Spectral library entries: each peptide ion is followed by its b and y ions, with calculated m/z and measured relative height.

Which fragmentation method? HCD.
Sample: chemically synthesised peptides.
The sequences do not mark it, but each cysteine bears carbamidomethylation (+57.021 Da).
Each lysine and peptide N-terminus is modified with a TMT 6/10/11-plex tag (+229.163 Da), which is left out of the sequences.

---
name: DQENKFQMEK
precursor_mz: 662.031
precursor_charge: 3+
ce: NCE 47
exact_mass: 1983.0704
mz_values: [345.197, 376.276, 473.256, 505.318, 537.303, 602.298, 610.837, 636.359, 674.867, 716.341, 764.417, 911.486]
intensity_values: [100, 73, 31, 34, 13, 30, 8, 26, 11, 27, 13, 12]
ann: ["b1", "y1", "b2", "y2", "b5++", "b3", "b6++", "y3", "b7++", "b4", "y4", "y5"]

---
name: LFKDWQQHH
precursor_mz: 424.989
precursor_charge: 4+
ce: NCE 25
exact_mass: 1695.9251
mz_values: [156.077, 293.136, 343.254, 421.194, 424.294, 481.807, 490.323, 549.253, 574.847, 638.876, 702.906]
intensity_values: [15, 3, 9, 6, 23, 100, 4, 5, 21, 5, 2]
ann: ["y1", "y2", "b1", "y3", "b3++", "b4++", "b2", "y4", "b5++", "b6++", "b7++"]

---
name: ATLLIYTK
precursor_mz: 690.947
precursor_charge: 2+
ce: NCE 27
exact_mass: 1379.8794
mz_values: [301.207, 376.276, 402.255, 477.323, 515.339, 628.423, 640.387, 741.507, 753.471, 866.555, 904.570, 979.639, 1005.618, 1080.687]
intensity_values: [48, 36, 35, 45, 53, 86, 100, 76, 68, 36, 21, 16, 7, 22]
ann: ["b1", "y1", "b2", "y2", "b3", "b4", "y3", "b5", "y4", "y5", "b6", "y6", "b7", "y7"]